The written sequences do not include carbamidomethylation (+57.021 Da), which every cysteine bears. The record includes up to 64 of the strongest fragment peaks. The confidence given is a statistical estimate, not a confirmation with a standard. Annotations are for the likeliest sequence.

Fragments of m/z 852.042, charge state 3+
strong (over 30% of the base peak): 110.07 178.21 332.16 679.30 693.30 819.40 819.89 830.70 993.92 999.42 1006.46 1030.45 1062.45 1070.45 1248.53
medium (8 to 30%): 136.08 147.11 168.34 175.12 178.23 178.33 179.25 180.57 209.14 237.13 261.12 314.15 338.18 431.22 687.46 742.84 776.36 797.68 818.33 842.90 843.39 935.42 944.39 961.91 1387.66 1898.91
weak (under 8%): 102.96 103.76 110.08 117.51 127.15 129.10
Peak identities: y1 +R (175.12), y2 +Y (338.18), y8 (999.42), y9 +A (1070.45), y16^2 (944.39), y17^2 +V (993.92), y18^2 +H (1062.45), y21^3 +PAV (797.68), b2 +YP (261.12), b3 +A (332.16), b4 +V (431.22), b11 (1248.53), b12^2 +H (693.30), b13^2 +V (742.84), b17^2 (935.42), y9-CH4SO (1006.46), y17-CH4SO^2 (961.91), y18-CH4SO^2 (1030.45), b3-H2O (314.15), precursor-CH4SO^3 (830.70), internal VH-CO (209.14), internal VH (237.13), imm H (110.07), imm Y (136.08)
Best hit: YPAVHVYMDGDHVAGEQM[+15.9949]AEYR (0.99)
Mods: oxidation on M18
Monoisotopic mass: 2553.1053 Da
Backbone bonds with an ion: 13 of 21
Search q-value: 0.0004
Order not fixed by the main ion series: Y7-D11, G15-Q17, M18-E20

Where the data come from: Sample details: run type: standard; material: synthetic tryptic peptide pool. How were the spectra acquired? On Orbitrap Fusion ETD, using HCD. These are synthetic peptides, not a digest.